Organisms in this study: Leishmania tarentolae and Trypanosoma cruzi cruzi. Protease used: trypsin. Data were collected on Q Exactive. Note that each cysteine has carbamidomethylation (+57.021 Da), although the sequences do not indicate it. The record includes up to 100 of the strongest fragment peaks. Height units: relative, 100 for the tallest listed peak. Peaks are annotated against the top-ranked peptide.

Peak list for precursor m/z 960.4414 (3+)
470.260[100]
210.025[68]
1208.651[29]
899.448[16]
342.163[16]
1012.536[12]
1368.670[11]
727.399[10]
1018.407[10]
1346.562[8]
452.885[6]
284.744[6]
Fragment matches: 470.260 (y4+), 727.399 (y7+ +ASV), 899.448 (y9+ +GD), 1012.536 (y10+ +I), 1208.651 (y12+ +PV), 1368.670 (y13+ +C), 1018.407 (b10+), 1346.562 (b14-H2O+)
First choice: SPNESSMGDITSGTFCPVIGDASVPPEK - 90%
Modifications: only the fixed ones
Formula: C121H191N31O46S2
Calculated mass: 2878.3001 Da
Explained intensity: 67%
Cleavages seen: 7 of 27
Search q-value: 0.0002
Precursor neutral mass: 2878.302 Da